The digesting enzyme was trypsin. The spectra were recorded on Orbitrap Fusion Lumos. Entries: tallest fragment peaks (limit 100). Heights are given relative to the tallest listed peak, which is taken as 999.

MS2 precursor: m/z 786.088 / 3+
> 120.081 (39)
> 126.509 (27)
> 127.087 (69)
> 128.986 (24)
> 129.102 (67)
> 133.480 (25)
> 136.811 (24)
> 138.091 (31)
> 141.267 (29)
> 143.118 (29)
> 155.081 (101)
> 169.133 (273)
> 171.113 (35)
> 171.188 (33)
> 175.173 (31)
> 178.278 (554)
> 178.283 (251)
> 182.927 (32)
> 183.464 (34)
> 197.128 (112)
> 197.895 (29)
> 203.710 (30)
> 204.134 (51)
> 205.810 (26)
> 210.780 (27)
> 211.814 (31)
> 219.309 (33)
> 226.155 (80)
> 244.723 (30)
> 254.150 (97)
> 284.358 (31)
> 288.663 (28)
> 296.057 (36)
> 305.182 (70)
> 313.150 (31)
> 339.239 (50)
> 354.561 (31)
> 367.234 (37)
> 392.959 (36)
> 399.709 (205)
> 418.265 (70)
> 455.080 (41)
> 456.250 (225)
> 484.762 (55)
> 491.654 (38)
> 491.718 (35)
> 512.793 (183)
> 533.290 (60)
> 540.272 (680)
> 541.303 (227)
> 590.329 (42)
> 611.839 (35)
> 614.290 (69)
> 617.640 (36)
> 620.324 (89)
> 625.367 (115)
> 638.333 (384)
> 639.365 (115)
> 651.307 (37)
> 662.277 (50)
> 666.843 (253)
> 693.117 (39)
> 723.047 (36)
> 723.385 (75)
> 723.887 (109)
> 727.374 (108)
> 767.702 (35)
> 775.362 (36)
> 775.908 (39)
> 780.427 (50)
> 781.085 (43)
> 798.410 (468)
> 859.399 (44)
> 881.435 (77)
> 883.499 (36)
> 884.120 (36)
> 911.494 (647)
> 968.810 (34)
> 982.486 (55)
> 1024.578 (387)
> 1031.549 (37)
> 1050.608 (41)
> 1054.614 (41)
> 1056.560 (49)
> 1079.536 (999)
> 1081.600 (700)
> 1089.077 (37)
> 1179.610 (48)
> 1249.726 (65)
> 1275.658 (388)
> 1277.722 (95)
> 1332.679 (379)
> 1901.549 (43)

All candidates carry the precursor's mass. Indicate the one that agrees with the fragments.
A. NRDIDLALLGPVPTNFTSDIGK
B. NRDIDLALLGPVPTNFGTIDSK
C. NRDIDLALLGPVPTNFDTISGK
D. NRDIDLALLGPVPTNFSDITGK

Choice D, NRDIDLALLGPVPTNFSDITGK. The b and y ions that match come to 23 for A, 22 for B, 23 for C and 26 for D.

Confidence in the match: very strong
Fragment annotation:
Imm-F: 120.081
GP-CO internal: 127.087
y1-H2O: 129.102
LG-CO internal: 143.118
GP internal: 155.081
PV-CO internal: 169.133
LG internal: 171.113
PV internal: 197.128
y2: 204.134
GPV internal: 254.150
y3: 305.182
PTN internal: 313.150
LGPV internal: 367.234
b7²⁺: 399.709
y4: 418.265
b8²⁺: 456.250
b9²⁺: 512.793
y5: 533.290
y10²⁺: 540.272
b10²⁺: 541.303
b5: 614.290
y6: 620.324
y12²⁺: 638.333
b12²⁺: 639.365
PTNFSD internal: 662.277
y13²⁺: 666.843
y14²⁺: 723.385
y14²⁺ isotope: 723.887
b6: 727.374
b7: 798.410
y8: 881.435
a8: 883.499
b8: 911.494
y9: 982.486
b9: 1024.578
y10: 1079.536
b10: 1081.600
a12: 1249.726
y12: 1275.658
b12: 1277.722
y13: 1332.679